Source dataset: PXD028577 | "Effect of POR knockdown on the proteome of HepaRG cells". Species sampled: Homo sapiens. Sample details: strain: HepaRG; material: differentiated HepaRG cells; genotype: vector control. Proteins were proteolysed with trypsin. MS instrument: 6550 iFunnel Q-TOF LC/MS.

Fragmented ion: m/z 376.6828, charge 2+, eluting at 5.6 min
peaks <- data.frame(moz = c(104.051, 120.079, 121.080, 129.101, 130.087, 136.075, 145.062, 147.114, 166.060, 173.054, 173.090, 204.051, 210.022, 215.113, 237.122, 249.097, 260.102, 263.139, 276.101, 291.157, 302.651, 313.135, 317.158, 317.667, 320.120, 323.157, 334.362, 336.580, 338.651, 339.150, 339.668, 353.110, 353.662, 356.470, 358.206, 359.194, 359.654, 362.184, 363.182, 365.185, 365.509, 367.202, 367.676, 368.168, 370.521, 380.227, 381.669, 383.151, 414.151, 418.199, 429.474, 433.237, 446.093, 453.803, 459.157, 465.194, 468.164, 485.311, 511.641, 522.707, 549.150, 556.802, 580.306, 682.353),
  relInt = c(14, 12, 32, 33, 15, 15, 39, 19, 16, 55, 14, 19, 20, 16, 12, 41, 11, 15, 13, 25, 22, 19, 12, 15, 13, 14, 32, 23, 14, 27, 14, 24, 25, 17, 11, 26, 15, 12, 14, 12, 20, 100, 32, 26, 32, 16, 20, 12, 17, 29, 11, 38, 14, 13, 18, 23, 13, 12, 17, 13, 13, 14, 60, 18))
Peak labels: 147.11 y_1, 433.24 y_4, 580.31 y_5, 173.05 b_2, 320.12 b_3, 129.10 y_1-18, 130.09 y_1-17, 358.21 y_3-18, 359.19 y_3-17, 145.06 a_2, 367.68 precursor-18^2+, 368.17 precursor-17^2+, 120.08 imm F
What it could be:
- GDFGTQK 0.85
Formula: C32H49N9O12 | Theoretical neutral mass: 751.3501 Da | Mass error: +1.3 ppm | Explained intensity: 28% | Bonds covered: 3 of 6 | Order not fixed by the main ion series: G1-D2, G4-Q6